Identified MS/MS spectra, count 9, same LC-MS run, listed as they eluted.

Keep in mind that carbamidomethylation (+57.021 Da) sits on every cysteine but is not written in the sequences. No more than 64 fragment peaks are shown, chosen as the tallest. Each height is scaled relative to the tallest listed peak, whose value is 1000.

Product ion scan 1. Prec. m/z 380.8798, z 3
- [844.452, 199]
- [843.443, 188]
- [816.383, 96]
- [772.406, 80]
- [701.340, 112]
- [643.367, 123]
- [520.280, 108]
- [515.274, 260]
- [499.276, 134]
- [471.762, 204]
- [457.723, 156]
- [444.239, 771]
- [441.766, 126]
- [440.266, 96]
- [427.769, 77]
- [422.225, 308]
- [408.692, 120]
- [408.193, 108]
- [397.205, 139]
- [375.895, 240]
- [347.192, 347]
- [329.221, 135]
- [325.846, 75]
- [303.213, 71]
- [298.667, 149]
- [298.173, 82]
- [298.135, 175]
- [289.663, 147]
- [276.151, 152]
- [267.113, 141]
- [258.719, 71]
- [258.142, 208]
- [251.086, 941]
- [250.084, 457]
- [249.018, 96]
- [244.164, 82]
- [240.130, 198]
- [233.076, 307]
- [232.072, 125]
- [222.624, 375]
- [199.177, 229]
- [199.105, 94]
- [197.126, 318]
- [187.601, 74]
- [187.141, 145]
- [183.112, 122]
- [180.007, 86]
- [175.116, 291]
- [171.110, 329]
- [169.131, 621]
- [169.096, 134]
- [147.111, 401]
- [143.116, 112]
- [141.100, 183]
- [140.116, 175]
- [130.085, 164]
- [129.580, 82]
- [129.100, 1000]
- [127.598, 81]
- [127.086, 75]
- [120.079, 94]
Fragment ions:
y1 +K: 147.111
y2 +E: 276.151
y3 +A: 347.192
y4 +P: 444.239
y4^2: 222.624
y5 +A: 515.274
y5^2: 258.142
y6 +K: 643.367
y7 +E: 772.406
y8 +A: 843.443
y8^2: 422.225
y9^2 +V: 471.762
y10^2 +P: 520.280
b2 +TP: 199.105
b3 +V: 298.173
y1-18: 129.100
y1-17: 130.085
a2: 171.110
internal-APA: 240.130
internal-PAE: 298.135
internal-PVAE: 397.205
y8 M+1: 844.452
Candidates:
1. TPVAEKAPAEK	0.99
Molecular formula: C50H85N13O17 | Order not shown by the fragments: none

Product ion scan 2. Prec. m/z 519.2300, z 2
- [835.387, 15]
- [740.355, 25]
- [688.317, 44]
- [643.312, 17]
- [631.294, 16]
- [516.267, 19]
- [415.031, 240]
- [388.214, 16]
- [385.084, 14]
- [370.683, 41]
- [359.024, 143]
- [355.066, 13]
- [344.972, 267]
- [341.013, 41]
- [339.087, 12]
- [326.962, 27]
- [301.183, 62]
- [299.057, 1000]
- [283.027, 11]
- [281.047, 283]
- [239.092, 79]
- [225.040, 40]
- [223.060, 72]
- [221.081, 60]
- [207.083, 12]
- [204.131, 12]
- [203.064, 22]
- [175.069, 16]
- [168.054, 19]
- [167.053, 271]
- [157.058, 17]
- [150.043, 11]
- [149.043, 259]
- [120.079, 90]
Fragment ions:
y2 +GK: 204.131
y3 +P: 301.183
y4 +S: 388.214
y6 +GA: 516.267
y7 +D: 631.294
y8 +G: 688.317
y9 +F: 835.387
b2 +SD: 203.064
a2: 175.069
imm F: 120.079
Candidates:
1. SDFGDGASPGK	0.90
Molecular formula: C43H64N12O18 | Order not shown by the fragments: S1-D2, G6-A7, G10-K11

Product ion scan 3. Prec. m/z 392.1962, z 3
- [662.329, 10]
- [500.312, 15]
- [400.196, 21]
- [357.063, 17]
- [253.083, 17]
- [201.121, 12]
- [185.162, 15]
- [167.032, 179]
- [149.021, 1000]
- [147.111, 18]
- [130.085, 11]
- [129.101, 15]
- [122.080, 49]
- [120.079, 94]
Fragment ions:
y1 +K: 147.111
y6: 662.329
y7^2 +H: 400.196
y1-18: 129.101
y1-17: 130.085
imm F: 120.079
Candidates:
1. FDIHEGETVK	0.90
Molecular formula: C52H79N13O18 | Order not shown by the fragments: F1-I3, E5-V9

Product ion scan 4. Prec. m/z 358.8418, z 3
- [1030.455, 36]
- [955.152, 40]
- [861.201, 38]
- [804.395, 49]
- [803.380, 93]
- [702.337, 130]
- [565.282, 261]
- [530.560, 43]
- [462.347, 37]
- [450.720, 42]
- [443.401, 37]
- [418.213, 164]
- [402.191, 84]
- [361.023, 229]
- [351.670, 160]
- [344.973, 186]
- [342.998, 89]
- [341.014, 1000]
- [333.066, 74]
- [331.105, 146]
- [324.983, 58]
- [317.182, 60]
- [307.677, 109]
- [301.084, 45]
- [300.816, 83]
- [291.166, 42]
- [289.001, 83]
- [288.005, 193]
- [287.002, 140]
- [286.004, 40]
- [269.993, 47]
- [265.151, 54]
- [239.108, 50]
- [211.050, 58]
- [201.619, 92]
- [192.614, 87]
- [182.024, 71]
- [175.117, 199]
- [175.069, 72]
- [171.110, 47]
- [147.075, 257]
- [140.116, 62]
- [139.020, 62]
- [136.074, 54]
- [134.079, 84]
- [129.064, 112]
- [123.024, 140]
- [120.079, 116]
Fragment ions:
y1 +R: 175.117
y3 +GW: 418.213
y4 +F: 565.282
y5 +H: 702.337
y5^2: 351.670
y6 +T: 803.380
y6^2: 402.191
y7^2 +P: 450.720
y7^3: 300.816
b2 +SS: 175.069
a2: 147.075
imm F: 120.079
Candidates:
1. SSPTHFGWR	0.99
Molecular formula: C49H67N15O13 | Order not shown by the fragments: G7-W8

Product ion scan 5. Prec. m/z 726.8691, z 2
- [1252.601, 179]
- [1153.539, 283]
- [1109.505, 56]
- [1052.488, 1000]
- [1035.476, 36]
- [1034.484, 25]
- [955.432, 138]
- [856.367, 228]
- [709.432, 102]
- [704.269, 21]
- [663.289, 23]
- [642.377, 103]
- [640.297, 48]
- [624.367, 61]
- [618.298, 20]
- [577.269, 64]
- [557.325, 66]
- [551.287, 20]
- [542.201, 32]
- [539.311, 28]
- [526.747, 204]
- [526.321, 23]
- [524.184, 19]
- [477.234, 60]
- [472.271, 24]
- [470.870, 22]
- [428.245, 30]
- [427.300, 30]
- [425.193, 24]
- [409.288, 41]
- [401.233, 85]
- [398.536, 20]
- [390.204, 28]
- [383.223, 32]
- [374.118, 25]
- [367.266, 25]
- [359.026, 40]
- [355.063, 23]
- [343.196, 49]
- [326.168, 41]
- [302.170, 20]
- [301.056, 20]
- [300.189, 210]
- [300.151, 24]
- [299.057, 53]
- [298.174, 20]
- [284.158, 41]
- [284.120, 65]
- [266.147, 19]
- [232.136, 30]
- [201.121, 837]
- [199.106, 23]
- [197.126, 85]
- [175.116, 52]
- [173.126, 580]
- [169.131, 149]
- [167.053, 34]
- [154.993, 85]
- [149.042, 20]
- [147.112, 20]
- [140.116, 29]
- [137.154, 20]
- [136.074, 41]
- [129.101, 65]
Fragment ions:
y1 +R: 175.116
y2 +G: 232.136
y4 +SA: 390.204
y5 +S: 477.234
y6 +Y: 640.297
y8 +ES: 856.367
y9 +V: 955.432
y10 +P: 1052.488
y10^2: 526.747
y11 +T: 1153.539
y11^2: 577.269
y12 +V: 1252.601
b2 +TV: 201.121
b3 +V: 300.189
b4 +T: 401.233
y10-18: 1034.484
y12-17^2: 618.298
b4-18: 383.223
a2: 173.126
internal-PV-28: 169.131
internal-PV: 197.126
internal-TP: 199.106
internal-VTP: 298.174
internal-PVE: 326.168
internal-PVESYS: 663.289
imm Y: 136.074
Candidates:
1. TVVTPVESYSSAGR	0.99
Molecular formula: C62H101N17O23 | Order not shown by the fragments: T1-V2, E7-S8, S11-A12

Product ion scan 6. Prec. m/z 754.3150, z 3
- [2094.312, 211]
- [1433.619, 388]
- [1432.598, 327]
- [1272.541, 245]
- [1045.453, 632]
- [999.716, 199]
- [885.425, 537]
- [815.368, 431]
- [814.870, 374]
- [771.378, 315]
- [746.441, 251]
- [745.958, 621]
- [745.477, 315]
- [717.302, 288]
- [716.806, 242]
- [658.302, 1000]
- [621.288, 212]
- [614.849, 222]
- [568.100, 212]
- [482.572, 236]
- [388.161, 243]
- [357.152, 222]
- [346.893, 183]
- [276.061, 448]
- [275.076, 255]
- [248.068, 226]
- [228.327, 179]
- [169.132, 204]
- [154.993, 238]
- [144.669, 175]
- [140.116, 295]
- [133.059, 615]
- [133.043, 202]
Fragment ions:
y6: 658.302
y7 +I: 771.378
y8 +N: 885.425
y9 +C: 1045.453
y12 +CNL: 1432.598
y12^2: 716.806
y14^2 +PV: 814.870
b2 +DC: 276.061
a2: 248.068
internal-PVC: 357.152
internal-CNL: 388.161
imm C(cam): 133.043
y12^2 M+1: 717.302
y14^2 M+1: 815.368
Candidates:
1. DCQNDPVCNLCNISGHMAR	0.90
Molecular formula: C87H141N31O32S4 | Order not shown by the fragments: D1-C2, Q3-D5, P6-V7, C8-L10, S14-R19

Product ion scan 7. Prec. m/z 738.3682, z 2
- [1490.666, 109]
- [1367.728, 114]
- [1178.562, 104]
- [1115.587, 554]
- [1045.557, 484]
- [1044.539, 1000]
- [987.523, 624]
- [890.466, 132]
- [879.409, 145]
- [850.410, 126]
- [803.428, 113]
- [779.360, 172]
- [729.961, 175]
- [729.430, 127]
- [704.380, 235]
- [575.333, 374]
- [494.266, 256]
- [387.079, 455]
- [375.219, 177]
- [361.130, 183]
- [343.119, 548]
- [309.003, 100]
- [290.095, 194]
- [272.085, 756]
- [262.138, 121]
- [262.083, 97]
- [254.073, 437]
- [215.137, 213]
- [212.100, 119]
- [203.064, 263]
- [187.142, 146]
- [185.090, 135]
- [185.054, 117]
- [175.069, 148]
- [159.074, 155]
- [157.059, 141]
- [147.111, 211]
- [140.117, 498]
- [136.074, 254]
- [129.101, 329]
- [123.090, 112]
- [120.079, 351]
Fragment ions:
y1 +K: 147.111
y2 +D: 262.138
y3 +L: 375.219
y5 +SL: 575.333
y6 +E: 704.380
y8 +SV: 890.466
y9 +P: 987.523
y9^2: 494.266
y10 +G: 1044.539
y11 +A: 1115.587
b2 +DS: 203.064
b3 +S: 290.095
b4 +A: 361.130
y1-18: 129.101
b2-18: 185.054
b3-18: 272.085
b4-18: 343.119
a2: 175.069
internal-SA: 159.074
internal-PS: 185.090
Candidates:
1. DSSAAGPSVESLLDK	0.99
Molecular formula: C61H102N16O26 | Order not shown by the fragments: D1-S2, S8-V9, S11-L12

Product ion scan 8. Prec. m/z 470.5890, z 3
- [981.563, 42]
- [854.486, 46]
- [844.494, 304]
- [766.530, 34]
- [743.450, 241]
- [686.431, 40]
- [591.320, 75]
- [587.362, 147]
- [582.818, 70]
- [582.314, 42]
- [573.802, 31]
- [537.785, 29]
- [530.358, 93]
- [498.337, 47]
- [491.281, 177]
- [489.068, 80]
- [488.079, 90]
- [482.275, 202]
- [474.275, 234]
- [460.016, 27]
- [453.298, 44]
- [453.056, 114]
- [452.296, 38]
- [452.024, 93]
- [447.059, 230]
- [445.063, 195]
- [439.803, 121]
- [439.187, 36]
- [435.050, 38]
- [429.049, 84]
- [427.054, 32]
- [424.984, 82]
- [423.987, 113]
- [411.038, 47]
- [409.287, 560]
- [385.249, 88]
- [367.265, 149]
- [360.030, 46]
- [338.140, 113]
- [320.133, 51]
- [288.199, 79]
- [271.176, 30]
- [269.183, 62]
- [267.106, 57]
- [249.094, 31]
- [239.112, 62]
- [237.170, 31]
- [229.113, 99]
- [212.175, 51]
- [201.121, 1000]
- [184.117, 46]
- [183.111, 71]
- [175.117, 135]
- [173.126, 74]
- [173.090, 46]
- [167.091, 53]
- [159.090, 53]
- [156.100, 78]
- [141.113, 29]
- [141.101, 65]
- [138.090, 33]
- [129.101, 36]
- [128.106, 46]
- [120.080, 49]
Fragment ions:
y1 +R: 175.117
y2 +L: 288.199
y3 +W: 474.275
y4 +L: 587.362
y5 +V: 686.431
y6 +G: 743.450
y7 +T: 844.494
y8 +H: 981.563
y8^2: 491.281
y10^2 +AE: 591.320
b2 +DL: 229.113
y2-17: 271.176
y8-18^2: 482.275
y10-18^2: 582.314
a2: 201.121
internal-HT: 239.112
internal-EH-18: 249.094
internal-EH: 267.106
internal-AEH-18: 320.133
internal-AEH: 338.140
internal-AEHT: 439.187
imm W: 159.090
Candidates:
1. DLAEHTGVLWLR	0.99
Molecular formula: C64H100N18O18 | Order not shown by the fragments: D1-L2, A3-E4

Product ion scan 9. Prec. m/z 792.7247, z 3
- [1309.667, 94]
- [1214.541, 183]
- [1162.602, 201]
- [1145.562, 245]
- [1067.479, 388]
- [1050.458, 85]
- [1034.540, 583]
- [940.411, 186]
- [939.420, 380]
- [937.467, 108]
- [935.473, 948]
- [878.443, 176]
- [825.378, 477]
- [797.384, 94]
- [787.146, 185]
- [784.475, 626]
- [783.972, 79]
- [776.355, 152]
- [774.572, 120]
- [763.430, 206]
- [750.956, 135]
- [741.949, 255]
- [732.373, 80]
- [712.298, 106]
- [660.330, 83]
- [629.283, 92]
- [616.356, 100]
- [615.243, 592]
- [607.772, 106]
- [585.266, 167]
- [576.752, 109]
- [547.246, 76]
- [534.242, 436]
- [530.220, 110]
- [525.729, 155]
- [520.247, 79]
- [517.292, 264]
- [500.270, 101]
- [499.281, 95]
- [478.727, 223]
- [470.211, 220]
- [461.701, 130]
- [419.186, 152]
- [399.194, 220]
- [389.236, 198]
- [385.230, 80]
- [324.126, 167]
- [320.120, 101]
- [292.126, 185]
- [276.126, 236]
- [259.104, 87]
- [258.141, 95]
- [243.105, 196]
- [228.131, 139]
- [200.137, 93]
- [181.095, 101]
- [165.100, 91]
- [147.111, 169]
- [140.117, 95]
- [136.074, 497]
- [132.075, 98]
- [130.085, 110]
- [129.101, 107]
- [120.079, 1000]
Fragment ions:
y1 +K: 147.111
y3 +LE: 389.236
y4 +Q: 517.292
y5 +V: 616.356
y6 +F: 763.430
y7 +D: 878.443
y8 +G: 935.473
y9 +V: 1034.540
y10 +Q: 1162.602
y11 +F: 1309.667
b2 +YQ: 292.126
b5 +AHD: 615.243
b6 +P: 712.298
b7 +L: 825.378
b8 +N: 939.420
b8^2: 470.211
b9 +Q: 1067.479
b9^2: 534.242
b10 +F: 1214.541
b10^2: 607.772
y1-18: 129.101
y1-17: 130.085
y2-18: 258.141
y4-18: 499.281
y4-17: 500.270
y10-17: 1145.562
b8-17^2: 461.701
b9-17: 1050.458
b9-17^2: 525.729
a7: 797.384
internal-LN-28: 200.137
internal-LN: 228.131
internal-NQ: 243.105
internal-GDF: 320.120
internal-AHD: 324.126
internal-VGDF: 419.186
imm F: 120.079
imm Y: 136.074
Candidates:
1. YQAHDPLNQFQVGDFVQLEK	0.99
Molecular formula: C108H158N28O33 | Order not shown by the fragments: Y1-Q2, A3-D5, L18-E19

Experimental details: Sample details: organism: Nicotiana benthamiana. Peptides were generated by digestion with trypsin. Spectra were acquired by HCD fragmentation; the instrument was Orbitrap Exploris 480.